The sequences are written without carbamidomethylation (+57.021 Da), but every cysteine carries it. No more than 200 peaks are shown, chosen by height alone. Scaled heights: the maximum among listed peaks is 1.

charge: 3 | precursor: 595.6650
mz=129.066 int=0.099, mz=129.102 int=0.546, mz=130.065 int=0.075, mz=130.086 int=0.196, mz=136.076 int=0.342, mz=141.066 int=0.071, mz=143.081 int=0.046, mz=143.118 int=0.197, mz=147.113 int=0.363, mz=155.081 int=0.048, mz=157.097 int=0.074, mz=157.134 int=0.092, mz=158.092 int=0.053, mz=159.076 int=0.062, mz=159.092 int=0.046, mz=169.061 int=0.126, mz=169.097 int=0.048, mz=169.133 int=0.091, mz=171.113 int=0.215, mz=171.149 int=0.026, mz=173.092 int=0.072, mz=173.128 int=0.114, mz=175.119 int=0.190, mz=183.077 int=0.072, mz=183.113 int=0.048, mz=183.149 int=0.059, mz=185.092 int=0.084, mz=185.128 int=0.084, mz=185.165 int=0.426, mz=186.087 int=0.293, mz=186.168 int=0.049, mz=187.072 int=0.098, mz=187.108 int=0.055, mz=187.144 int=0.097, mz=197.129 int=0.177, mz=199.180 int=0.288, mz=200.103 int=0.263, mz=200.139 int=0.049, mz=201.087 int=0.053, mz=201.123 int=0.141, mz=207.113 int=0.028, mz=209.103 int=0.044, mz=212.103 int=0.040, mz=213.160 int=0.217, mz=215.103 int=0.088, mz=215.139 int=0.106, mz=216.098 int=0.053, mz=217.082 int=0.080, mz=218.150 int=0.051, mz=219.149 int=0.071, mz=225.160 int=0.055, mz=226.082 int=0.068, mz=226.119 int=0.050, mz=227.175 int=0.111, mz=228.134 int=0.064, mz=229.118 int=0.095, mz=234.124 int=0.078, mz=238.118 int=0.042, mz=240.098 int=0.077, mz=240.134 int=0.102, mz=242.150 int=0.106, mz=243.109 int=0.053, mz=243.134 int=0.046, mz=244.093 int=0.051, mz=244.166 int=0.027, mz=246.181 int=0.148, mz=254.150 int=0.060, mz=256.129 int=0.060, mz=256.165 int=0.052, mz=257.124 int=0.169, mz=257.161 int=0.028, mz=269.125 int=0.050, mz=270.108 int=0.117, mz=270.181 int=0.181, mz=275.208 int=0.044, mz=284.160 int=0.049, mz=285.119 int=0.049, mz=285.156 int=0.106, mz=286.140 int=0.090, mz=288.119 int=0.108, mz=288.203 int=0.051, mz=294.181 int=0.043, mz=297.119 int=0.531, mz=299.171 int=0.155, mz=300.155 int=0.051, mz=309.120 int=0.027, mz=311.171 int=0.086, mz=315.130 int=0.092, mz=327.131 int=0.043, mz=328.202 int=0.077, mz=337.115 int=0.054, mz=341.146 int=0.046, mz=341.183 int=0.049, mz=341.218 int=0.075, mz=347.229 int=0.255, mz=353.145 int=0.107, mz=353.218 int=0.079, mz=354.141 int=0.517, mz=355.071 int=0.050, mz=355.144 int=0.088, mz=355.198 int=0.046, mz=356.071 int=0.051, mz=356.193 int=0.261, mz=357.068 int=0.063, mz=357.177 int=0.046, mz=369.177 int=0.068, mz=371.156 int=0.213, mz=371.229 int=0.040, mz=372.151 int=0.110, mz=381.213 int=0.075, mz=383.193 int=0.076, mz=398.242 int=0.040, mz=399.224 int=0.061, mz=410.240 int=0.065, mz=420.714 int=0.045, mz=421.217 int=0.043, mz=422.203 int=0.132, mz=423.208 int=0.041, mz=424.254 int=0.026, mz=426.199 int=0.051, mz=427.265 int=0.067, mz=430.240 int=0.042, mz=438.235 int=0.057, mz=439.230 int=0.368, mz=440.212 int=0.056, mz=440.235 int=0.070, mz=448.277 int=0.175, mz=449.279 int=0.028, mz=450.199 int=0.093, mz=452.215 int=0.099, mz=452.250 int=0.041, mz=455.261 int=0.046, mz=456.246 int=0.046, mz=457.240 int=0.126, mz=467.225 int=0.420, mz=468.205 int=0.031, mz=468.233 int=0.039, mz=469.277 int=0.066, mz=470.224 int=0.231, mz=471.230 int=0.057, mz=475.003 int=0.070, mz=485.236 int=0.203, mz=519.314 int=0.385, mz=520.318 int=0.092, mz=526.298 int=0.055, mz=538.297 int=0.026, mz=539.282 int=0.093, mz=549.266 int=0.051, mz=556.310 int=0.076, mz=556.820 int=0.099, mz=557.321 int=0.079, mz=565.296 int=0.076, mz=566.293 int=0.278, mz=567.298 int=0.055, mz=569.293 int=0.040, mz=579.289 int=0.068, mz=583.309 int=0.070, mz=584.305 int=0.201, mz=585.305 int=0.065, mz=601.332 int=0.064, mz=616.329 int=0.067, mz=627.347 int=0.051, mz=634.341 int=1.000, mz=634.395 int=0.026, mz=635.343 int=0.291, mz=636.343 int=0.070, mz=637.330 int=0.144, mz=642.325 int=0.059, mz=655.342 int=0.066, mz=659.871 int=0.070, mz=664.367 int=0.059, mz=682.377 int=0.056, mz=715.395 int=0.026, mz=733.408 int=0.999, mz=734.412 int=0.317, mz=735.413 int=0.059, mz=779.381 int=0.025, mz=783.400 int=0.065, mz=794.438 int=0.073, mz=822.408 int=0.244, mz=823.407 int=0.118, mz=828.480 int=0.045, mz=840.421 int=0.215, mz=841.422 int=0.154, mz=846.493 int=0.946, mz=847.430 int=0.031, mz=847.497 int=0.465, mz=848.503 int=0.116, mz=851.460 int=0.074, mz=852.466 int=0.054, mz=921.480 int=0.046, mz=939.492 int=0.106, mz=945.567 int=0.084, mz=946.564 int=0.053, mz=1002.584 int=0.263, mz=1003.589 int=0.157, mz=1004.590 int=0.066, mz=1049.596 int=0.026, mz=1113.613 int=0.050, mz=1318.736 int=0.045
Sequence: EGQGIVAQGVLVDATTVK (99%)
Chemical formula: C77H133N21O27 | Cleavages seen: 16 of 17 | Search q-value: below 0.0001 | Neutral mass: 1783.973 Da | Order not fixed by the main ion series: E1-G2
Annotated peaks:
- y1-H2O, 129.102
- y1-NH3, 130.086
- GI-CO internal, 143.118
- y1, 147.113
- AT-H2O internal, 155.081
- GV internal, 157.097
- GQ-CO internal, 158.092
- a2, 159.076
- b2-H2O, 169.061
- GI internal, 171.113
- AT internal, 173.092
- TV-CO internal, 173.128
- TV-H2O internal, 183.113
- IV-CO internal, 185.165
- GQ internal, 186.087
- IV-CO internal isotope, 186.168
- b2, 187.072
- VD-CO internal, 187.108
- AQ internal, 200.103
- TV internal, 201.123
- IV internal, 213.160
- VD internal, 215.103
- GQG internal, 243.109
- y2, 246.181
- AQG internal, 257.124
- DAT-H2O internal, 270.108
- GIV internal, 270.181
- QGV internal, 285.156
- VDA internal, 286.140
- DAT internal, 288.119
- b3-H2O, 297.119
- QGI internal, 299.171
- b3, 315.130
- GIVA internal, 341.218
- y3, 347.229
- b4-H2O, 354.141
- b4-H2O isotope, 355.144
- GQGI internal, 356.193
- b4, 372.151
- QGIV internal, 398.242
- LVDA internal, 399.224
- y4, 448.277
- y4 isotope, 449.279
- a5, 457.240
- b5-H2O, 467.225
- b5-NH3, 468.205
- b5-H2O isotope, 468.233
- b5, 485.236
- y5, 519.314
- y5 isotope, 520.318
- a6, 556.310
- y11-H2O++, 556.820
- y11-H2O++ isotope, 557.321
- b6-H2O, 566.293
- b6-H2O isotope, 567.298
- b6, 584.305
- b6 isotope, 585.305
- y6-H2O, 616.329
- a7, 627.347
- y6, 634.341
- y6 isotope, 635.343
- y6 2nd isotope, 636.343
- b7-H2O, 637.330
- b7, 655.342
- y7-H2O, 715.395
- y7, 733.408
- y7 isotope, 734.412
- y7 2nd isotope, 735.413
- b8, 783.400
- b9-H2O, 822.408
- b9-H2O isotope, 823.407
- b9, 840.421
- b9 isotope, 841.422
- y8, 846.493
- y8 isotope, 847.497
- y8 2nd isotope, 848.503
- b10-H2O, 921.480
- b10, 939.492
- y9, 945.567
- y9 isotope, 946.564
- y10, 1002.584
- y10 isotope, 1003.589
- y10 2nd isotope, 1004.590
- y11-NH3, 1113.613

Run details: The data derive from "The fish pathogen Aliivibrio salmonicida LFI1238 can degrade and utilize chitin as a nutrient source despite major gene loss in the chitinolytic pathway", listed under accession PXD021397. The biological material was derived from Aliivibrio salmonicida LFI1238. Sample details: strain: LFI1238; medium: minimal medium with 1% beta-chitin as sole carbon source; time: mid-exponential phase. The digestion used trypsin. Spectra were recorded on Q Exactive using HCD fragmentation.